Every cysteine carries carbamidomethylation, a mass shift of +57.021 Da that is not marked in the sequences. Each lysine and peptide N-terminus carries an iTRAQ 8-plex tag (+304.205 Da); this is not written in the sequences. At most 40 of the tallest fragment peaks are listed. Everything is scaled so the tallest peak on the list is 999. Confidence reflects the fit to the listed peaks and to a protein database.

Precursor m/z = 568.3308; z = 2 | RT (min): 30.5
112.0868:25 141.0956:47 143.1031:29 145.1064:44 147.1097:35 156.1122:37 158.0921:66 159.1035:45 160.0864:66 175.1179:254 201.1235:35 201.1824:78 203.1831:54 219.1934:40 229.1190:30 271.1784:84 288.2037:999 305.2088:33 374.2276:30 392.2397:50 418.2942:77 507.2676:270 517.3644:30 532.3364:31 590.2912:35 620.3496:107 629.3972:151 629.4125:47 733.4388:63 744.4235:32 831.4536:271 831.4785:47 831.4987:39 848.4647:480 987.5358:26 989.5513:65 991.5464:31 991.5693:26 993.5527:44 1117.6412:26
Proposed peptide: SDILDLR 90% or SDIIDLR 5%
Mass alone cannot separate the I and L versions.
PTMs: only the fixed ones | Formula: C42[13C]7H86N13[15N]O16 | Monoisotopic mass: 1134.6551 Da | Precursor mass error: -7.1 ppm | Matched intensity: 66% | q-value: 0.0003 | Residues whose order the peaks leave open: none
Interpreted peaks under the best match: 288.2037 -> y2, 848.4647 -> b5, 507.2676 -> b2, 175.1179 -> y1, 629.3972 -> y5, 620.3496 -> b3, 271.1784 -> y2-NH3, 158.0921 -> y1-NH3, 733.4388 -> b4, 392.2397 -> b1, 201.1235 -> int. DI-CO, 744.4235 -> y6, 229.1190 -> int. DI, 112.0868 -> imm. R-NH3

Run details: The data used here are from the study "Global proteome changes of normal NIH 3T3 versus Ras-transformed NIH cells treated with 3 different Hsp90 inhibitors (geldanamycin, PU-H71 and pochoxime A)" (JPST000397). The sample comes from Mus musculus. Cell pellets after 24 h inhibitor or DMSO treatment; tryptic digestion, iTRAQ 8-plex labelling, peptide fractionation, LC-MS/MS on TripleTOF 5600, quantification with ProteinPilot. The proteins had been digested by trypsin. The mass spectrometer used for acquisition was TripleTOF 5600.